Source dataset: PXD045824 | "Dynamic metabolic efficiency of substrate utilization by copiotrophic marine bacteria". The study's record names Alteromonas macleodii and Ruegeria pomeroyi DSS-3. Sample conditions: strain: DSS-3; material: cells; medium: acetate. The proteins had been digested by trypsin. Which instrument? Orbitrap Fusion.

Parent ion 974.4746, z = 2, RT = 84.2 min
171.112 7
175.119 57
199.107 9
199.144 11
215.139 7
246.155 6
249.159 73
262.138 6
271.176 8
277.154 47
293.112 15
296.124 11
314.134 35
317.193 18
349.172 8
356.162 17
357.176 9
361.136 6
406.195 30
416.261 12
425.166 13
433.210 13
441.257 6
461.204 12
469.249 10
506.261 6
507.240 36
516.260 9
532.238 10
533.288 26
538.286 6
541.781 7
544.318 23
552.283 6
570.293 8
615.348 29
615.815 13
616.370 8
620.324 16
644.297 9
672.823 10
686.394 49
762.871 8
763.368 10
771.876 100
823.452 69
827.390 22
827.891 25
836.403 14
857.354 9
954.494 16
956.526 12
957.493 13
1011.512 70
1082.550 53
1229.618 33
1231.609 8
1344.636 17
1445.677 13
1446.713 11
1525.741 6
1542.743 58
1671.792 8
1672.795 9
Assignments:
  175.119 y1+ +R
  246.155 y2+ +A
  317.193 y3+ +A
  416.261 y4+ +V
  544.318 y6+ +GA
  686.394 y8+ +AA
  823.452 y9+ +H
  954.494 y10+ +M
  1011.512 y11+ +G
  506.261 y11++
  1082.550 y12+ +A
  541.781 y12++
  1229.618 y13+ +F
  1344.636 y14+ +D
  672.823 y14++
  1542.743 y16+ +PT
  771.876 y16++
  1671.792 y17+ +E
  836.403 y17++
  277.154 b2+ +IY
  406.195 b3+ +E
  762.871 y16-H2O++
  763.368 y16-NH3++
  827.390 y17-H2O++
  827.891 y17-NH3++
  249.159 a2+
  171.112 internal-AV
  199.107 internal-PT
  293.112 internal-YE
  296.124 internal-PTD-H2O
  314.134 internal-PTD
  461.204 internal-PTDF
  532.238 internal-PTDFA
  1672.795 y17+ isotope
Potential peptides:
1) IYEPTDFAGMHAAGAVAAR, 99%
Bonds covered: 14 of 18 | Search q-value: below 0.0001 | Source protein: Methionine aminopeptidase (map, Q5LM02) | Residues: 15-33 | Taxon: Ruegeria pomeroyi | Neutral mass: 1946.935 Da